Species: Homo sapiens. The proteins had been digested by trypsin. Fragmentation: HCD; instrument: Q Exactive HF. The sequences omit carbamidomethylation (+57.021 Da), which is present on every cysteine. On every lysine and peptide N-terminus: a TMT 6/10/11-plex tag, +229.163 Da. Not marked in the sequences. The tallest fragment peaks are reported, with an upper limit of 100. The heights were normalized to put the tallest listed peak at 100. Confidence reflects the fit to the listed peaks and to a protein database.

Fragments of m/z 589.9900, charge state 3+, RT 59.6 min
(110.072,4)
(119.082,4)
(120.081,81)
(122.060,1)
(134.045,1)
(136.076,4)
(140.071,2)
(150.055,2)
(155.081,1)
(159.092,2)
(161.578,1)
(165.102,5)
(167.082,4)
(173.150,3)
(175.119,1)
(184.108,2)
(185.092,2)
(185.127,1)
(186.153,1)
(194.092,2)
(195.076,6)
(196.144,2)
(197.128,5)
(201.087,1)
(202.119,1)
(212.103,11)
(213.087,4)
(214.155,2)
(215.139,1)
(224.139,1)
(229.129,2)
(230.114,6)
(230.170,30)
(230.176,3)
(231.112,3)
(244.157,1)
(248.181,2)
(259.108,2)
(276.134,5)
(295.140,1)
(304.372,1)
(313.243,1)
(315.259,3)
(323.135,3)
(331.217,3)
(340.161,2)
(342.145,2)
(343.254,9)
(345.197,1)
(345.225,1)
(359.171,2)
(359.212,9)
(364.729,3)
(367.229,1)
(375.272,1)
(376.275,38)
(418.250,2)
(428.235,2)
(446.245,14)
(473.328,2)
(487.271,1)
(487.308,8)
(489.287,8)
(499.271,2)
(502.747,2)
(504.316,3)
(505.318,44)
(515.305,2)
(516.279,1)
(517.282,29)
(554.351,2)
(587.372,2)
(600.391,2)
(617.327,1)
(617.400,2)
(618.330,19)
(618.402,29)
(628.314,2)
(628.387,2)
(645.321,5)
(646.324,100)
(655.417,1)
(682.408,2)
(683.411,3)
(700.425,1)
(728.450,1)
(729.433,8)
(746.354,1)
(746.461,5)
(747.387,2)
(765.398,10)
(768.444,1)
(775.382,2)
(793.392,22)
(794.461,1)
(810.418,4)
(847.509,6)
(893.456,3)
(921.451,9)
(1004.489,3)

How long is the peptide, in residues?
Number of residues: 11.

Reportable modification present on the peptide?
No modifications to list.

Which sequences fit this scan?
{"ESAEFQTQLEK": 0.99}

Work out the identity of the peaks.
376.28 y1, 505.32 y2, 618.40 y3, 746.46 y4, 847.51 y5, 359.21 b1, 446.25 b2, 517.28 b3, 646.32 b4, 793.39 b5, 921.45 b6, 487.31 y2-H2O, 244.16 y2-H2O(2+), 600.39 y3-H2O, 728.45 y4-H2O, 729.43 y4-NH3, 364.73 y4-H2O(2+), 428.24 b2-H2O, 499.27 b3-H2O, 628.31 b4-H2O, 775.38 b5-H2O, 1004.49 b7-H2O, 331.22 a1, 418.25 a2, 489.29 a3, 618.33 a4, 765.40 a5, 893.46 a6, 201.09 internal-AE, 202.12 internal-QT-CO, 212.10 internal-QT-H2O, 230.11 internal-QT, 276.13 internal-FQ, 120.08 immonium F, 230.17 cleaved tag

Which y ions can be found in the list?
y1, y2, y3, y4 and y5.